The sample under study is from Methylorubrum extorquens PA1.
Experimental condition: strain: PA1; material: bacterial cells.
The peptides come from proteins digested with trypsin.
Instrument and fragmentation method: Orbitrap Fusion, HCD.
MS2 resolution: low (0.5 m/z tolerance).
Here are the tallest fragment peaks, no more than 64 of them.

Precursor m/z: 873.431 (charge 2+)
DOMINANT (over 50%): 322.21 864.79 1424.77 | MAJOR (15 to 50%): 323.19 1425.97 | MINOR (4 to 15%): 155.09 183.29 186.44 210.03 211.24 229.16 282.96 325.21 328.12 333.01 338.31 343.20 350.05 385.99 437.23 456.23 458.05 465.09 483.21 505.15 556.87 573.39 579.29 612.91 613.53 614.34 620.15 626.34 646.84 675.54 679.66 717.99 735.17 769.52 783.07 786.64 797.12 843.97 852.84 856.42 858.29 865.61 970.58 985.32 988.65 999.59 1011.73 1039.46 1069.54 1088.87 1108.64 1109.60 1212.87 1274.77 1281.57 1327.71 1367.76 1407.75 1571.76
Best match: MPVQWVNRPNSDFR - 98%
Formula: C77H116N24O21S
Theoretical neutral mass: 1744.8468 Da
Share of listed intensity explained: 47%
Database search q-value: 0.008
Source protein: Sulfate adenylyltransferase subunit 1 (cysN, A9W4X1)
Residues: 244-257
Observed mass: 1744.847 Da
Residues whose order the peaks leave open: M1-P2, W5-R8, N10-S11
Assignments: {"y(2)": 322.21, "b(12)": 1424.77, "prec-H2O^2+": 864.79, "b(13)": 1571.76, "b(12)-NH3": 1407.75, "b(2)-H2O": 211.24, "b(4)": 456.23, "b(3)": 328.12, "y(6)": 735.17, "b(8)": 1011.73, "y(3)": 437.23, "b(9)": 1108.64, "b(2)": 229.16, "b(9) M+1": 1109.60, "y(5)-H2O": 620.15}